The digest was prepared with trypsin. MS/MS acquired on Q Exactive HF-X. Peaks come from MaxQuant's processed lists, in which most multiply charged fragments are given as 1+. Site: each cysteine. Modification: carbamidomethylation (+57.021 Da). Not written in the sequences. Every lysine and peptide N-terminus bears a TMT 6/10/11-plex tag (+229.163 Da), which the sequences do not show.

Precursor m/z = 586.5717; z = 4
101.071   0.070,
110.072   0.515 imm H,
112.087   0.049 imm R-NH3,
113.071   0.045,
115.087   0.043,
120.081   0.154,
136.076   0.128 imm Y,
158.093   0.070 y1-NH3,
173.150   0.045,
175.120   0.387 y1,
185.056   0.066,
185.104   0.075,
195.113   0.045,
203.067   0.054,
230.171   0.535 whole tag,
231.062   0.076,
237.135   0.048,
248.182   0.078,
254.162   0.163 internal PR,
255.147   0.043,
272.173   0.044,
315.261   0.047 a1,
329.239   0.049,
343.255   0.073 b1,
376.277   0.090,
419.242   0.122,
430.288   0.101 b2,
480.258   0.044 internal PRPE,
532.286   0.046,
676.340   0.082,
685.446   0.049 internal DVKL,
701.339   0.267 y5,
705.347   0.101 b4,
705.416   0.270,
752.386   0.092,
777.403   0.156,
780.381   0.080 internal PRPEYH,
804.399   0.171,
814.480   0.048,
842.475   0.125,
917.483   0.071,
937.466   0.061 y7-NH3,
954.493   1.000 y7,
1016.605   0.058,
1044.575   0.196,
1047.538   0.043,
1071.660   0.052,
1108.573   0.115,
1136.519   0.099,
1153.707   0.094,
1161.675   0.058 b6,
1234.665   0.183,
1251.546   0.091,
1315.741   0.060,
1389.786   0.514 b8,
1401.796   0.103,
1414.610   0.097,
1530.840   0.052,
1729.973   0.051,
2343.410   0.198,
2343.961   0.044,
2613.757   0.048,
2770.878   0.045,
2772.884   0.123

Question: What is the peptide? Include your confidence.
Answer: LSCDVKLDPRPEYHR (99%)

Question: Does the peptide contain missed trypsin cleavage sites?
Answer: Uncut after K6; total 1.

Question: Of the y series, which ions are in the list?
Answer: y1, y5 and y7.

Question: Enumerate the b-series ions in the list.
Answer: b1, b2, b4, b6 and b8.

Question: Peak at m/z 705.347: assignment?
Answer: The signal at m/z 705.347 is annotated b4: the first 4 residues (LSCD), charge 1+.